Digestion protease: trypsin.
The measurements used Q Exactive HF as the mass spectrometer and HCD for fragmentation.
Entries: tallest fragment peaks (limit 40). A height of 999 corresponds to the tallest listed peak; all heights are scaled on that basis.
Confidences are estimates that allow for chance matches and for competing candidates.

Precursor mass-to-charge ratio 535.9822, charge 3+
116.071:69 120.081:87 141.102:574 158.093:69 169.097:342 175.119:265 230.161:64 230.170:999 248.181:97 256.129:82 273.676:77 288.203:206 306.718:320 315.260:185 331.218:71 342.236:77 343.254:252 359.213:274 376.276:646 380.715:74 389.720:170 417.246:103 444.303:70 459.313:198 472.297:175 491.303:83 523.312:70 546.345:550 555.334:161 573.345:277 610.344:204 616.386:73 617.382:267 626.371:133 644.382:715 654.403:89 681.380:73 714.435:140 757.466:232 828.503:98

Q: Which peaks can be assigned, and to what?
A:
intact tag	230.170
int. PAS	256.129
a1	331.218
b1	359.213
y1	376.276
y5-H2O^2	380.715
y5^2	389.720
a2	444.303
y2-CH4SO	459.313
b2	472.297
y2	523.312
y3-CH4SO	546.345
b3-H2O	555.334
b3	573.345
y3	610.344
a4	616.386
y4-CH4SO	617.382
b4-H2O	626.371
b4	644.382
y4	681.380
y5-CH4SO	714.435
b5	757.466
b6	828.503

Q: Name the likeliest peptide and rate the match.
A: [TMT6plex]-EITALAPASM[Oxidation]K[TMT6plex] [99%]

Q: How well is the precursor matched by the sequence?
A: The calculated m/z equals 535.9811; accordingly, the error equals +2.1 ppm.

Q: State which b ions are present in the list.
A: b1, b2, b3, b4, b5 and b6.

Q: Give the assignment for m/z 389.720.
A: It is y5^2 at m/z 389.720: the last 5 residues (PASMK), charge 2+.

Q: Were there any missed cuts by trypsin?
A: Missed sites: 0.